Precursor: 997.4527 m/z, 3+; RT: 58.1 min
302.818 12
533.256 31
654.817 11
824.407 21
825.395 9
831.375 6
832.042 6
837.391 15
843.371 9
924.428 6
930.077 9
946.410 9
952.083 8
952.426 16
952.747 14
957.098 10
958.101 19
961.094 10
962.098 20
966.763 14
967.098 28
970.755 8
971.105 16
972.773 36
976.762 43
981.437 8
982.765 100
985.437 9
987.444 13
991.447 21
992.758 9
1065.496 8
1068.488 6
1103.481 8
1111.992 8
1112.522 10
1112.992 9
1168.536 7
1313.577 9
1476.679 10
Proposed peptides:
1. TTYDSSLSSYTVPLEKDNSEEFRQR plus a potassium ion in place of a proton (+37.956 Da), site not determined (low)
Fragment ions:
- 533.256: y8(2+)
- 654.817: y10(2+)
- 843.371: y13(2+)
- 930.077: y23(3+)
- 991.447: precursor-18(3+)
- 1065.496: y8
- 1068.488: y17(2+)
- 1103.481: y18-17(2+)
- 1111.992: y18(2+)
- 1168.536: y19(2+)

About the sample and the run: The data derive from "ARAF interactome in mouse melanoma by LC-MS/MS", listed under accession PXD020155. Sample: Mus musculus. Enzyme: trypsin. Tandem mass spectra were obtained on Q Exactive HF-X by means of HCD fragmentation.